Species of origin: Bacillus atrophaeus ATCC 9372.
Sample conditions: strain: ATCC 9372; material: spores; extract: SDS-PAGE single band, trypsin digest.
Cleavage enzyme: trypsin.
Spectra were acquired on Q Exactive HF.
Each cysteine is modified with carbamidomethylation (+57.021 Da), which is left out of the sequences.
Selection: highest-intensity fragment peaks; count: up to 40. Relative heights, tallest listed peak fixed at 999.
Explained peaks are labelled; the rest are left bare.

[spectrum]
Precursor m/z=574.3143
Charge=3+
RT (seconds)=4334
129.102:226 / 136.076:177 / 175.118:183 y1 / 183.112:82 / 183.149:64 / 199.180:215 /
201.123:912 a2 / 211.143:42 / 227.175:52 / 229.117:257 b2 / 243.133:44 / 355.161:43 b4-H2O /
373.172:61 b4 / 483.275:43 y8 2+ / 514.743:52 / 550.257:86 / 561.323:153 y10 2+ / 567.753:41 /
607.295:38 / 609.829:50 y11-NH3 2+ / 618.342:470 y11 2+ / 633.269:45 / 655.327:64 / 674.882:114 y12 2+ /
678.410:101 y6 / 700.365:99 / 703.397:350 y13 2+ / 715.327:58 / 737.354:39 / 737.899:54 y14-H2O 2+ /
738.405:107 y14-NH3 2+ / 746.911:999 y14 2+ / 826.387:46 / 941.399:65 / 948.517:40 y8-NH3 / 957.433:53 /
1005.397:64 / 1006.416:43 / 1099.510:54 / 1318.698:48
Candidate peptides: {"DLSGINGVMRPGIVHR": "secure, 99%"}
PTMs: none
Calculated monoisotopic mass: 1719.9203 Da
Bonds covered: 8 of 15
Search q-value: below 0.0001
From protein: Pseudouridine synthase (BATR1942_05525, A0ABM5LW04)
Protein positions: 121-136
Precursor neutral mass: 1719.921 Da